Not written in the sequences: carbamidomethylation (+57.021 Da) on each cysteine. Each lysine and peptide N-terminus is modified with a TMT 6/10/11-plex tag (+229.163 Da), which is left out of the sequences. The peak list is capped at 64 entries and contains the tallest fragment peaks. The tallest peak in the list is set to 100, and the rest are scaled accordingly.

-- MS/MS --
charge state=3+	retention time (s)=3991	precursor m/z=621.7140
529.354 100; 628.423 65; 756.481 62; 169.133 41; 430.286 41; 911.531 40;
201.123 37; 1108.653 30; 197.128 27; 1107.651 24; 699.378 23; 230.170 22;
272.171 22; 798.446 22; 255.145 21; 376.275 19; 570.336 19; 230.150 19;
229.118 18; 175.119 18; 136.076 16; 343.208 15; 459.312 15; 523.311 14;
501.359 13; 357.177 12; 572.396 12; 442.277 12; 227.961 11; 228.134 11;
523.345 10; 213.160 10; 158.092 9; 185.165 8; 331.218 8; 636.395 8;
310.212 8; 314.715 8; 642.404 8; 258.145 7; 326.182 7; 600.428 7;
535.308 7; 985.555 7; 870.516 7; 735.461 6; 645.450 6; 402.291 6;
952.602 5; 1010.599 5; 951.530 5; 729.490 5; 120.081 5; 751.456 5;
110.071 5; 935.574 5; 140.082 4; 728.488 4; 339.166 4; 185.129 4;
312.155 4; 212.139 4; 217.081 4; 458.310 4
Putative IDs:
* TVVVQPVIVEQVAPR: 0.99
Modified residues: only the fixed ones
Formula: C82[13C]4H148N21[15N]O23
Precursor mass error: +0.5 ppm
Matched intensity: 77%
Cleavages seen: 14 of 14
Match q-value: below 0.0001
Measured neutral mass: 1862.120 Da
Annotation:
- 158.092: y1-17
- 169.133: int PV-28
- 175.119: y1
- 185.165: int VI-28
- 197.128: int PV
- 201.123: int VE-28
- 213.160: int VI
- 228.134: int VQ
- 229.118: int VE
- 230.170: whole tag
- 255.145: y2-17
- 272.171: y2
- 310.212: int PVI
- 326.182: y3-17
- 331.218: b1
- 339.166: int VEQ-18
- 343.208: y3
- 357.177: int VEQ
- 402.291: a2
- 430.286: b2
- 442.277: y4
- 501.359: a3
- 529.354: b3
- 570.336: y5
- 600.428: a4
- 628.423: b4
- 699.378: y6
- 728.488: a5
- 756.481: b5
- 798.446: y7
- 911.531: y8
- 935.574: b7-17
- 952.602: b7
- 1010.599: y9
- 1107.651: y10
- 1108.653: y10 isotope

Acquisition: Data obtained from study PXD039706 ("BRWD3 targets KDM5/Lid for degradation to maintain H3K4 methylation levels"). The sample analysed here came from Drosophila melanogaster. Sample conditions: material: embryos; time: 18-24 h after egg laying; extract: anti-HA immunoprecipitation; mixed conditions: BRWD3-HA IP and Oregon-R control IP, 3 replicates each. The protease used was trypsin. Mass spectrometer: Orbitrap Fusion. Fragmentation method: HCD.